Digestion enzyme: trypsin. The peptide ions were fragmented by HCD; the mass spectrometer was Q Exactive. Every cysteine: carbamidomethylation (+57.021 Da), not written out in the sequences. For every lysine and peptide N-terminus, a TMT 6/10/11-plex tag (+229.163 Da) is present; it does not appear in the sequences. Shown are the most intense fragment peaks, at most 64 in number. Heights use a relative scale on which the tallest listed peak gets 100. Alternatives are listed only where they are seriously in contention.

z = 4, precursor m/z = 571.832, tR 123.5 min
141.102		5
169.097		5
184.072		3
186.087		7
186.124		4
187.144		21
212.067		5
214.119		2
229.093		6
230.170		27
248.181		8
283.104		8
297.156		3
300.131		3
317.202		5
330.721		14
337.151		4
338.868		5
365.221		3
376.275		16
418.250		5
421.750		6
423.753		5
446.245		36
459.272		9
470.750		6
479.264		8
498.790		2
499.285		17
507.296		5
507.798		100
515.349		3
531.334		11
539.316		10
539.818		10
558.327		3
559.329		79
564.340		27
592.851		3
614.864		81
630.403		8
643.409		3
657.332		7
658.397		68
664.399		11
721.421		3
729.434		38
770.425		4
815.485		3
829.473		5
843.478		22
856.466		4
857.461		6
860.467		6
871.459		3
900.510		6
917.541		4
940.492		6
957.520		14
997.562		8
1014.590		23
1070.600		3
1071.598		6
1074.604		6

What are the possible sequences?
SELVANNVTLPAGEQRK
Estimated confidence: 0.99
Alternative assignments: none

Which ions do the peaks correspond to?
* 376.275 = y1
* 330.721 = y3^2+
* 423.753 = y5^2+
* 917.541 = y6
* 459.272 = y6^2+
* 1014.590 = y7
* 507.798 = y7^2+
* 338.868 = y7^3+
* 564.340 = y8^2+
* 614.864 = y9^2+
* 664.399 = y10^2+
* 721.421 = y11^2+
* 317.202 = b1
* 446.245 = b2
* 559.329 = b3
* 658.397 = b4
* 729.434 = b5
* 843.478 = b6
* 957.520 = b7
* 515.349 = y2-NH3
* 643.409 = y3-NH3
* 829.473 = y5-NH3
* 900.510 = y6-NH3
* 997.562 = y7-NH3
* 498.790 = y7-H2O^2+
* 499.285 = y7-NH3^2+
* 940.492 = b7-NH3
* 418.250 = a2
* 531.334 = a3
* 630.403 = a4
* 815.485 = a6
* 141.102 = internal PA-CO
* 169.097 = internal PA
* 186.087 = internal AN
* 186.124 = internal NV-CO
* 214.119 = internal NV
* 229.093 = internal NN
* 300.131 = internal ANN
* 230.170 = whole tag

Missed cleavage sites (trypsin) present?
1 missed: after R16.